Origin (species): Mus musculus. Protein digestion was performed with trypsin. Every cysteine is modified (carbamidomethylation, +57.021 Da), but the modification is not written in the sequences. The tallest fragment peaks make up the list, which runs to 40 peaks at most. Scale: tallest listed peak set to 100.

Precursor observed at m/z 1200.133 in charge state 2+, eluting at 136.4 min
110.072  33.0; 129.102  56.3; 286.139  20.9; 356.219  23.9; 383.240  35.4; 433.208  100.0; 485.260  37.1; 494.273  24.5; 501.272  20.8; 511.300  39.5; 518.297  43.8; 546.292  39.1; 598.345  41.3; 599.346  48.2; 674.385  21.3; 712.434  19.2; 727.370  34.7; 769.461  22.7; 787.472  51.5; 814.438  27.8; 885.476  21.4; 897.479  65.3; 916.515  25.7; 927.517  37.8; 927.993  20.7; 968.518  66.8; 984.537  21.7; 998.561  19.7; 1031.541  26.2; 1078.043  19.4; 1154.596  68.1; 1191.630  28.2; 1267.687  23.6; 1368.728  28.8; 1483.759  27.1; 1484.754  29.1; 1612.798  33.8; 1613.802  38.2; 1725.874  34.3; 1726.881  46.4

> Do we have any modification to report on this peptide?
No, there is none to report.

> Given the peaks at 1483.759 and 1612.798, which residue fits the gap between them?
The gap is 129.039, which matches glutamate (E), residue mass 129.043.

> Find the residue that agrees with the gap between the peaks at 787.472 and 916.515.
Taking the difference yields 129.043, in agreement with glutamate (E), residue mass 129.043.

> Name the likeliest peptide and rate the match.
1. FGLDLKLEDTLWAGLTDQHVK | 99%

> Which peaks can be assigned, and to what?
[(110.072, "imm H"), (129.102, "y_1-18"), (286.139, "internal GLD"), (383.240, "y_3"), (433.208, "b_4"), (494.273, "y_4-17"), (511.300, "y_4"), (518.297, "a_5"), (546.292, "b_5"), (674.385, "b_6"), (727.370, "y_6"), (769.461, "b_7-18"), (787.472, "b_7"), (897.479, "y_8"), (916.515, "b_8"), (968.518, "y_9"), (1031.541, "b_9"), (1154.596, "y_10"), (1191.630, "prec-17^2+"), (1267.687, "y_11"), (1368.728, "y_12"), (1483.759, "y_13"), (1484.754, "y_13 13C"), (1612.798, "y_14"), (1613.802, "y_14 13C"), (1725.874, "y_15"), (1726.881, "y_15 13C")]

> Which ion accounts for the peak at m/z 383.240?
You are looking at y_3 at m/z 383.240, which corresponds to the last 3 residues (HVK), charge 1+.

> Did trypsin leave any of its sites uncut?
1, after K6.